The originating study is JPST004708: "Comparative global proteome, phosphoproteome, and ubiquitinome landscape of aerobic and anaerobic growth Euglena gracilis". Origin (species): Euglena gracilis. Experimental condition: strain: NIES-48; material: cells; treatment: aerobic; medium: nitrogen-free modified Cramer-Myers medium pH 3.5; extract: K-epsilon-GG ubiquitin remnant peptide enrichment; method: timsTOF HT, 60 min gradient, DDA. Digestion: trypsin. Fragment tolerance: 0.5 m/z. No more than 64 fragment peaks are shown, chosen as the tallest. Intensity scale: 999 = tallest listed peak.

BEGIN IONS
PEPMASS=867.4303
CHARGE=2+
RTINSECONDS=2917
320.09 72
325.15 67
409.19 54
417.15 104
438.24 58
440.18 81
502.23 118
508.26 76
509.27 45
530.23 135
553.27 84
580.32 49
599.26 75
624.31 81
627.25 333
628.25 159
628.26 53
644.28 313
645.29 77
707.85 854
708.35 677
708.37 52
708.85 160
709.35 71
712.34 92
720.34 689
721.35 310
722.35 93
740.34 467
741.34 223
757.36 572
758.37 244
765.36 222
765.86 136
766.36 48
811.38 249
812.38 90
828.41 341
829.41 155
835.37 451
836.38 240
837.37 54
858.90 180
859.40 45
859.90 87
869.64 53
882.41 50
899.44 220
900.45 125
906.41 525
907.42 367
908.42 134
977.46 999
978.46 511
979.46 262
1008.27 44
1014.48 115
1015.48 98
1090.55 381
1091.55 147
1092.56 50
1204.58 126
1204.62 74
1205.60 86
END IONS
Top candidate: GFDPLNLAADPDVYAR (prob. 0.99)
PTMs: none
Calculated mass: 1732.8420 Da
Error: +2.3 ppm
Intensity explained: 77%
Neutral mass: 1732.846 Da
Order taken from the database: G1-F2, P11-D12, Y14-R16
Labelled peaks: 409.19 -> y3 | 508.26 -> y4 | 720.34 -> y6 | 835.37 -> y7 | 906.41 -> y8 | 977.46 -> y9 | 1090.55 -> y10 | 1204.58 -> y11 | 707.85 -> y13^2 | 765.36 -> y14^2 | 320.09 -> b3 | 417.15 -> b4 | 530.23 -> b5 | 644.28 -> b6 | 757.36 -> b7 | 828.41 -> b8 | 899.44 -> b9 | 1014.48 -> b10 | 627.25 -> b6-17 | 740.34 -> b7-17 | 811.38 -> b8-17 | 882.41 -> b9-17 | 502.23 -> a5 | 628.25 -> b6-17 iso1 | 645.29 -> b6 iso1 | 721.35 -> y6 iso1 | 741.34 -> b7-17 iso1 | 758.37 -> b7 iso1 | 812.38 -> b8-17 iso1 | 829.41 -> b8 iso1 | 836.38 -> y7 iso1 | 900.45 -> b9 iso1 | 907.42 -> y8 iso1 | 978.46 -> y9 iso1 | 1091.55 -> y10 iso1